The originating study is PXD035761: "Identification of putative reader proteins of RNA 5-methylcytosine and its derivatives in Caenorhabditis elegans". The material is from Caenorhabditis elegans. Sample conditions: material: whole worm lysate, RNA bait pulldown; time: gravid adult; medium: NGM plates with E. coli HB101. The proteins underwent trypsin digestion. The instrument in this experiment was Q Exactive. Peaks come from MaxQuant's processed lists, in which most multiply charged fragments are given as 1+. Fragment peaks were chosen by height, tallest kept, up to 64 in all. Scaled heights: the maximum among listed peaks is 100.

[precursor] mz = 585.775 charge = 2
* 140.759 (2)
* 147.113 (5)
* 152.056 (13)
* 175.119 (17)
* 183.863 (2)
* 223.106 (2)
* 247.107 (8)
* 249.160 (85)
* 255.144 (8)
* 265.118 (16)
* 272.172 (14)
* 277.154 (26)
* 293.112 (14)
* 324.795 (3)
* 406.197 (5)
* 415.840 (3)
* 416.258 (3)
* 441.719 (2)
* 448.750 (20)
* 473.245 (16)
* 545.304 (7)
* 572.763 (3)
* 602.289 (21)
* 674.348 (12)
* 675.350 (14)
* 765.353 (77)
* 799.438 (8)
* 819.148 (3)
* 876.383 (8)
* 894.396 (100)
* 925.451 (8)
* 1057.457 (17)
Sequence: LYEYESNPR
Posterior probability: 0.99
Runners-up: none
Molecular formula: C52H75N13O18 | Matched intensity: 78% | Bond coverage: 7 of 8 | Protein match: Eukaryotic translation initiation factor 5B (iffb-1, G5EGT7) | Location: 614-622 | Organism: Caenorhabditis elegans
Peaks accounted for: 175.119 y1 | 272.172 y2 | 473.245 y4 | 602.289 y5 | 765.353 y6 | 894.396 y7 | 1057.457 y8 | 277.154 b2 | 406.197 b3 | 255.144 y2-NH3 | 876.383 y7-H2O | 249.160 a2 | 265.118 internal YE-CO | 293.112 internal YE